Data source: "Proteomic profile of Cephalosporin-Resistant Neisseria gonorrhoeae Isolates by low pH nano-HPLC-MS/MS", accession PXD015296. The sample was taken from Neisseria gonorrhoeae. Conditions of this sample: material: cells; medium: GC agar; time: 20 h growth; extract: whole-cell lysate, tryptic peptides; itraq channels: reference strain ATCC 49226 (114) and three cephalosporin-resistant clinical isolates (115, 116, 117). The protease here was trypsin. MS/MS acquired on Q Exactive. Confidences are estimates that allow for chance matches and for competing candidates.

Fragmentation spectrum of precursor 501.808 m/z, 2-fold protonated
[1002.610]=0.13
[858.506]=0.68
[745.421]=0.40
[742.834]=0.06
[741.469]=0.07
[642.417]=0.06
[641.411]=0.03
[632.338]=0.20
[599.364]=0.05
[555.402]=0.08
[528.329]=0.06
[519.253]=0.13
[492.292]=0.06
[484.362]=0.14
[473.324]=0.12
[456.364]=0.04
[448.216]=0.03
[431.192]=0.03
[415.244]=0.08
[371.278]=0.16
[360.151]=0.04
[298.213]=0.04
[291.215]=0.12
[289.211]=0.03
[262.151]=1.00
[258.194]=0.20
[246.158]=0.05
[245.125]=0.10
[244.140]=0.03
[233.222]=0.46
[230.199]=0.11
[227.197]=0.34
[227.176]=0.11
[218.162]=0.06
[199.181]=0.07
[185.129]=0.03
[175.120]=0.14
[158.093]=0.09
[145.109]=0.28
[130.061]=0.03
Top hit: [iTRAQ4plex]-LLLAADSR
Confidence: almost certain
Modified residues: an iTRAQ 4-plex tag on the N-terminus
Formula: C41[13C]3H79N12[15N]O13
Calculated monoisotopic mass: 1001.5991 Da
Explained intensity: 62%
Observed mass: 1001.601 Da
Order taken from the database: A5-D6
Peak labels:
y1: 175.12
y2: 262.15
y4: 448.22
y5: 519.25
y6: 632.34
y7: 745.42
b1: 258.19
b2: 371.28
b3: 484.36
b4: 555.40
b6: 741.47
y1-17: 158.09
y2-18: 244.14
y2-17: 245.13
y3-17: 360.15
y4-17: 431.19
a1: 230.20
a3: 456.36
precursor: 1002.61
internal LA: 185.13
internal LL-28: 199.18
internal LL: 227.18
internal LLA: 298.21
cleaved tag: 145.11
Likely also present: [iTRAQ4plex]-AAQIAPTLVGGSK[iTRAQ4plex], charge 3, m/z 500.97; its peaks: y1 291.22, b3 415.24, y4 492.29, b4 528.33, b5 599.36